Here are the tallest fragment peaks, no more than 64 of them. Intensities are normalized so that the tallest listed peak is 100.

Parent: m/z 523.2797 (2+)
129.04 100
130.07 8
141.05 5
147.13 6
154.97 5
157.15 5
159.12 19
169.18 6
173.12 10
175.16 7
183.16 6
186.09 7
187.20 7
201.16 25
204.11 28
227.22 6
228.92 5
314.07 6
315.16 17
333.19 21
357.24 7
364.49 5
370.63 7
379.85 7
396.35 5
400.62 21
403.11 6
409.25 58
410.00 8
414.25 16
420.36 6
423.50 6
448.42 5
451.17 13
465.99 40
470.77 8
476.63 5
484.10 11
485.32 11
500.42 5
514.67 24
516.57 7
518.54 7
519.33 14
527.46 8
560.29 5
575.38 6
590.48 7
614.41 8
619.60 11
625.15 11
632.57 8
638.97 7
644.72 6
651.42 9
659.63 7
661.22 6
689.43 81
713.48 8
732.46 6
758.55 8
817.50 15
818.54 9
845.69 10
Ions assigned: y1-H2O = 129.04; y1 = 147.13; y2-H2O = 186.09; y2-NH3 = 187.20; a2 = 201.16; y2 = 204.11; y3-H2O = 315.16; y3 = 333.19; b3 = 357.24; b4-H2O = 396.35; y8++ = 409.25; b4 = 414.25; y9++ = 465.99; y5 = 519.33; b5 = 527.46; y6-H2O = 614.41; y7 = 689.43; b7 = 713.48; y8 = 817.50; y8 iso1 = 818.54
Top hit: DLKGLADEGK 0.99
Modifications: none
Theoretical neutral mass: 1044.5451 Da
Precursor mass error: -0.3 ppm
Cleavages seen: 8 of 9
Protein match: Alanine--tRNA ligase (alaS, A9W5Y4)
Location: 800-809
Precursor neutral mass: 1044.545 Da
Order taken from the database: A6-D7

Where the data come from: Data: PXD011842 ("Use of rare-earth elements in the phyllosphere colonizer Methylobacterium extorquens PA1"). Biological source: Methylorubrum extorquens PA1. Sample details: strain: PA1; material: bacterial cells. Peptides were generated by digestion with trypsin. Peptides were fragmented with HCD and the spectra were recorded on Orbitrap Fusion. Low-resolution MS/MS; allow 0.5 m/z on fragment masses.